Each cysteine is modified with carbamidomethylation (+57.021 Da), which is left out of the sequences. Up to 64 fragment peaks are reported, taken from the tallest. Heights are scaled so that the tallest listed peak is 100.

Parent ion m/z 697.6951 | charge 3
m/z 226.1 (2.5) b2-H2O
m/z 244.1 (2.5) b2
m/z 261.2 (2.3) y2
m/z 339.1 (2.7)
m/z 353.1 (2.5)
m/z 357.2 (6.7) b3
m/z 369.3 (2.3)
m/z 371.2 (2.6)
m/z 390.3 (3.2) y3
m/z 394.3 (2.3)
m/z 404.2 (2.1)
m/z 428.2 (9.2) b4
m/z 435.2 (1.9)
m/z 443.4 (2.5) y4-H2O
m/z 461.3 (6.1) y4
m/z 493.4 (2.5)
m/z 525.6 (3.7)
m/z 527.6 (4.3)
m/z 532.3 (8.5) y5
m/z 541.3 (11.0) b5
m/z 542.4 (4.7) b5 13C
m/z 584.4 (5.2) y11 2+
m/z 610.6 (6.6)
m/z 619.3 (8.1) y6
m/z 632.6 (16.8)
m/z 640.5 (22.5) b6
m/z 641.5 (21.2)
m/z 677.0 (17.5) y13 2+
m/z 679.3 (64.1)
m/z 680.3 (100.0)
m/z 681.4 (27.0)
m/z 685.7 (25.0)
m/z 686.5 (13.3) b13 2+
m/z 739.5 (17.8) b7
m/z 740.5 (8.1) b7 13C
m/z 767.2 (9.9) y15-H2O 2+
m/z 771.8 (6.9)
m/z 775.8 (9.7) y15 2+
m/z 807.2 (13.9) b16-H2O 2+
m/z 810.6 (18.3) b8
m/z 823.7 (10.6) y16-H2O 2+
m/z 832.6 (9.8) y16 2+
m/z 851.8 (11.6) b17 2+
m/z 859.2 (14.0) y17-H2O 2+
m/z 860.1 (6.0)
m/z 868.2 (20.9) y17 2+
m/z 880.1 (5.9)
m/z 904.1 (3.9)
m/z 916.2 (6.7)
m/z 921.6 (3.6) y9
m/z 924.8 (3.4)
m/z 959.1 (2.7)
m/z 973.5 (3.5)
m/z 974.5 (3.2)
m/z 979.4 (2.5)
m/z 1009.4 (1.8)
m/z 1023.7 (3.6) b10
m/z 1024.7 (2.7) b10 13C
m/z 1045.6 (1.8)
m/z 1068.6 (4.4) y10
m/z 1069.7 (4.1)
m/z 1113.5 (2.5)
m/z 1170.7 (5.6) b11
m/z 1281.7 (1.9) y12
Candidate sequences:
1. (fo)-SQIALVVANVFSNTSAAENK (confidence 80%)
2. S(fo)QIALVVANVFSNTSAAENK (confidence 5%)
These differ only in where the modification sits.
Neutral mass: 2090.063 Da

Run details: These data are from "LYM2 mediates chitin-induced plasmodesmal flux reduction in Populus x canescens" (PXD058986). The specimen is from Populus tremula x Populus alba. The sample: strain: INRA 717-1B4; material: leaf; extract: chitin bead affinity pull-down, SDS-PAGE gel slice in-gel tryptic digest. Protease used: trypsin. Acquisition instrument: LTQ Orbitrap Velos. The fragment scans are low resolution (about ±0.5 m/z).